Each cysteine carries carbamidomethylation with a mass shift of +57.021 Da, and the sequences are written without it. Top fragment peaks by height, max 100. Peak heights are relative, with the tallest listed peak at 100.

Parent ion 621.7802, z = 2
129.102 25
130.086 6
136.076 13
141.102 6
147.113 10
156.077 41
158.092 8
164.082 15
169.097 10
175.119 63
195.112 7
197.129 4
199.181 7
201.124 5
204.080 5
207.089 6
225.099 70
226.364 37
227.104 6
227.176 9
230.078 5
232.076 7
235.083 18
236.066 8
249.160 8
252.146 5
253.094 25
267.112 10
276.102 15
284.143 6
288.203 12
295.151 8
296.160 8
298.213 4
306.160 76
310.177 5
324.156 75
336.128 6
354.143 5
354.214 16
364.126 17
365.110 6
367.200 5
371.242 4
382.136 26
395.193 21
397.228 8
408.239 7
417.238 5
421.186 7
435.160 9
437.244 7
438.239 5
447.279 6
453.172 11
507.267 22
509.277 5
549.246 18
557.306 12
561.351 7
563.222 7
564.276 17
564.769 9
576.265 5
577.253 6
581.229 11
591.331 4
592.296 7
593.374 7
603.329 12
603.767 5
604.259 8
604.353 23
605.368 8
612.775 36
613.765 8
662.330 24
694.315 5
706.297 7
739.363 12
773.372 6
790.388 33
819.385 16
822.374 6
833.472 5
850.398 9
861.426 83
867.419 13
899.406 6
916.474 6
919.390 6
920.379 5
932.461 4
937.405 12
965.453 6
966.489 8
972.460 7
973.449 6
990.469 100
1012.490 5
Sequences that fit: {"N[Deamidated]HEAQIQDMR": 0.99}
Chemical formula: C49H79N17O19S | Calculated mass: 1241.5459 Da | Precursor error: -0.0 ppm | Explained intensity: 49% | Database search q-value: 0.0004 | Protein: Myosin-10 (MYH10, P35580) | Protein positions: 1189-1198 | Taxon: Homo sapiens | Precursor neutral mass: 1241.546 Da | Stretches of unproven order: N1-H2
Interpreted peaks: 158.092 (y1-NH3), 175.119 (y1), 225.099 (a2), 235.083 (b2-H2O), 236.066 (b2-NH3), 253.094 (b2), 306.160 (y2), 354.143 (a3), 364.126 (b3-H2O), 365.110 (b3-NH3), 382.136 (b3), 421.186 (y3), 435.160 (b4-H2O), 453.172 (b4), 549.246 (y4), 563.222 (b5-H2O), 581.229 (b5), 612.775 (parent-H2O^2), 662.330 (y5), 694.315 (b6), 790.388 (y6), 822.374 (b7), 861.426 (y7), 919.390 (b8-H2O), 920.379 (b8-NH3), 937.405 (b8), 972.460 (y8-H2O), 973.449 (y8-NH3), 990.469 (y8)

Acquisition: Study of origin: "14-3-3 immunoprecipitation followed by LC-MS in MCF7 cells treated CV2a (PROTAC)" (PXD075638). organism=Homo sapiens. Pan-14-3-3 antibody immunoprecipitation from 1 mg lysate on protein A/G magnetic beads, on-bead trypsin digestion, C18 desalting; nanoLC C18 50 cm, 68 min gradient, Orbitrap Exploris 480, DDA HCD positive mode. enzyme=trypsin. Fragmentation by HCD; spectra measured on Orbitrap Exploris 480.